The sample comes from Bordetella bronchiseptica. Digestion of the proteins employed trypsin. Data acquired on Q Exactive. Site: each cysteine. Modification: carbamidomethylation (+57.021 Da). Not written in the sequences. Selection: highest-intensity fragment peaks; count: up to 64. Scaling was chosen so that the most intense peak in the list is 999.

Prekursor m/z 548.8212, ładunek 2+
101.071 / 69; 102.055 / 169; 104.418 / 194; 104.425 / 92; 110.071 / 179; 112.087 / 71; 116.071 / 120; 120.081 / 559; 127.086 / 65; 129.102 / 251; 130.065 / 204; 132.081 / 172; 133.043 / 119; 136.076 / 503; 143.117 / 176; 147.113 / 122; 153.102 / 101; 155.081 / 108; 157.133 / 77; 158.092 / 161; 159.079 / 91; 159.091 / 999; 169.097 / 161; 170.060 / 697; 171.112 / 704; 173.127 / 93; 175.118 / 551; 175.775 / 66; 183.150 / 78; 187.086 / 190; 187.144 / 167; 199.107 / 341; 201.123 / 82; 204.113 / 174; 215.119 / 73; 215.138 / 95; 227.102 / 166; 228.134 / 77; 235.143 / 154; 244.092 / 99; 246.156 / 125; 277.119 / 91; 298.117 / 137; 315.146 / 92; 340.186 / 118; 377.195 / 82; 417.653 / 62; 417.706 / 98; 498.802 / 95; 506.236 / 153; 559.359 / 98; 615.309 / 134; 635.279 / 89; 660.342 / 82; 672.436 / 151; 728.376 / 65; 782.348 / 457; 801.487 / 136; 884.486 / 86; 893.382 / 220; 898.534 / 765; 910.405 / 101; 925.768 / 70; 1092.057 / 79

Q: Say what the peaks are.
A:
102.055: immonium E
112.087: immonium R-NH3
158.092: y1-NH3
171.112: a2
175.118: y1
199.107: b2
340.186: PEL internal
559.359: y5
672.436: y6
801.487: y7
898.534: y8

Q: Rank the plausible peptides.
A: TPPELVTALR (confident, 99%)
Further peaks fit a co-eluting peptide: WQFEEMAR/2 at m/z 548.75, with y2 246.156, b2 315.146, y3 377.195, y4 506.236, y5 635.279, y6 782.348, y7 910.405